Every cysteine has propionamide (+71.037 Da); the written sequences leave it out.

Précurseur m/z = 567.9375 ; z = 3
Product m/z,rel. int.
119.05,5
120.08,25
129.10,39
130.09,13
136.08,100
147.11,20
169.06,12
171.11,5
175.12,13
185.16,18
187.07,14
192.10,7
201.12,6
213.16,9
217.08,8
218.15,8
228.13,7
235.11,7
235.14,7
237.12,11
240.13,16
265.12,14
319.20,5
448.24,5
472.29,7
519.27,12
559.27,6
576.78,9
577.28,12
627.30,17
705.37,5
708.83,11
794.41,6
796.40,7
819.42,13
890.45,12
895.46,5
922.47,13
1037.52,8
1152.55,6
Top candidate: EGVYTDFANKEETAK - almost certain, 99%
Formula: C74H112N18O28 | Calculated mass: 1700.7893 Da | Error: +0.8 ppm | Matched intensity: 75% | Bond coverage: 13 of 14 | Order taken from the database: E1-G2
Matched peaks: immonium F = 120.08; y1-18 = 129.10; y1-17 = 130.09; immonium Y = 136.08; y1 = 147.11; b2-18 = 169.06; b2 = 187.07; y2-17 = 201.12; int TD = 217.08; y2 = 218.15; int YT-28 = 237.12; int YT = 265.12; y3 = 319.20; y4 = 448.24; y9^2+ = 519.27; y5-18 = 559.27; y10^2+ = 576.78; y5 = 577.28; y11^2+ = 627.30; y6 = 705.37; y12^2+ = 708.83; y7 = 819.42; y8 = 890.45; y9 = 1037.52; y10 = 1152.55

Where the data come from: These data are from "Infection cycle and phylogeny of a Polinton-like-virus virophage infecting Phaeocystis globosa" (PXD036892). Conditions of this sample: method: Q Exactive HF. Protease used: trypsin. The technique used to fragment the peptides was HCD.